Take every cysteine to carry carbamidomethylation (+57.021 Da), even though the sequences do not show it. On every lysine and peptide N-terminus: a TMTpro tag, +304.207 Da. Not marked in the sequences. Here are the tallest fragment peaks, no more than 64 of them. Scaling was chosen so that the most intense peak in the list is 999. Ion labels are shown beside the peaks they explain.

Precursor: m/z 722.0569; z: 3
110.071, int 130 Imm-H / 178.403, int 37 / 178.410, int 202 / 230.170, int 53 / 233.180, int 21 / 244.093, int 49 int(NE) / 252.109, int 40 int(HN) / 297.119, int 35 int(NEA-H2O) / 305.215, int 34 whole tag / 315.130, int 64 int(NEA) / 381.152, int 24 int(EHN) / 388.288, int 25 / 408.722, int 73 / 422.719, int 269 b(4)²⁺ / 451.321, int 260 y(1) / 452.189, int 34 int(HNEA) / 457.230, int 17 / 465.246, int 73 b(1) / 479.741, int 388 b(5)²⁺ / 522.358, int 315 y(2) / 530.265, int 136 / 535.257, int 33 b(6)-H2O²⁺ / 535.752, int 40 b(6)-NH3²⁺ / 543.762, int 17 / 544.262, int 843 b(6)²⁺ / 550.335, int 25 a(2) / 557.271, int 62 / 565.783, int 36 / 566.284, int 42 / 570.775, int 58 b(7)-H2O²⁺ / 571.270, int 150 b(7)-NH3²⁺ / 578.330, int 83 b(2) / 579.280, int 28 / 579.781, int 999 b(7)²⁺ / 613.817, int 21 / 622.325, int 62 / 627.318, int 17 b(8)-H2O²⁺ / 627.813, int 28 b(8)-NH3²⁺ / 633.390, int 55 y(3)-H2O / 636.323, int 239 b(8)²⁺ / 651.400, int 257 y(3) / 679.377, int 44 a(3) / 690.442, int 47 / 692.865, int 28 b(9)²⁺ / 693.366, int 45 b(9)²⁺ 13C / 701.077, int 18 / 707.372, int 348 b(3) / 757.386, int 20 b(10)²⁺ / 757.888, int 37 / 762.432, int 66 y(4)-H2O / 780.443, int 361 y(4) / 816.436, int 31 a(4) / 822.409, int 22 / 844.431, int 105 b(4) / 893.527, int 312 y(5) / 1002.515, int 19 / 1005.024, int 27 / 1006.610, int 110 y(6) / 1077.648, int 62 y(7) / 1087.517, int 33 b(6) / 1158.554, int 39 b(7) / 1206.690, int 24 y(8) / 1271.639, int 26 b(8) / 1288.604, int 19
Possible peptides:
1) CIEHNEALLEEAK (confidence 99%)
Monoisotopic mass: 2163.1491 Da
Precursor mass error: -0.1 ppm
Matched intensity: 86%
Bonds covered: 12 of 12
Source protein: Receptor-interacting serine/threonine-protein kinase 1 (RIPK1, Q13546)
Stretches of unproven order: none

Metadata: Biological source: Homo sapiens. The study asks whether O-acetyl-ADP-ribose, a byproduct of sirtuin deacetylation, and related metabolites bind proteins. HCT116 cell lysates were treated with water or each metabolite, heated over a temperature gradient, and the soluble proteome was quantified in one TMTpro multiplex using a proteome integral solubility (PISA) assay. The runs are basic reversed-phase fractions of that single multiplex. Sample conditions: strain: HCT116; material: cell lysate; extract: soluble fraction after 48-58 °C heat gradient; multiplexed treatments: water control, O-acetyl-ADP-ribose, ADP-ribose, nicotinamide, NAD, AMP (1 mM each). Peptides were generated by digestion with trypsin. The mass spectrometer used was Orbitrap Fusion Lumos, with HCD as the fragmentation method.